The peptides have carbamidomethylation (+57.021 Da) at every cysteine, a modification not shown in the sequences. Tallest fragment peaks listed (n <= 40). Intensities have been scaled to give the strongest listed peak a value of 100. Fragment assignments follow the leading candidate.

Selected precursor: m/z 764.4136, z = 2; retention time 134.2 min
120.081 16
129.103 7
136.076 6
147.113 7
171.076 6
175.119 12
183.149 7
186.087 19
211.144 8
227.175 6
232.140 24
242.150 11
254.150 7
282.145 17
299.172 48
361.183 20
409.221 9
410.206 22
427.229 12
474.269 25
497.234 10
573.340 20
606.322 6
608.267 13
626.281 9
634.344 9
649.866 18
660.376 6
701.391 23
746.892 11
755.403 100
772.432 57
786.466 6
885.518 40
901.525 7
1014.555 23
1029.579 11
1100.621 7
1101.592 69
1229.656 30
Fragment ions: 175.119 y1+, 186.087 b2+, 232.140 y2+, 242.150 internal LQ, 282.145 b3-NH3+, 299.172 b3+, 361.183 y3+, 409.221 b4-H2O+, 410.206 b4-NH3+, 427.229 b4+, 474.269 y4+, 497.234 b5-NH3+, 573.340 y5+, 606.322 y11-H2O++, 626.281 b6-NH3+, 701.391 y6+, 755.403 prec-H2O++, 772.432 y7+, 885.518 y8+, 1014.555 y9+, 1101.592 y10+, 1229.656 y11+
Peptide: QGLQSQ[+0.9840]IAQVLEGR
Confidence in the match: 99%
Modifications: deamidation on Q6; Precursor mass error: +4.8 ppm; Matched intensity: 79%; Protein's organism: Homo sapiens; Observed mass: 1526.813 Da

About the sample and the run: In terms of species, the sample is from Homo sapiens. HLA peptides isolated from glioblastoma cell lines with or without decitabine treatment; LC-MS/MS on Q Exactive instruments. Dissociation method: HCD.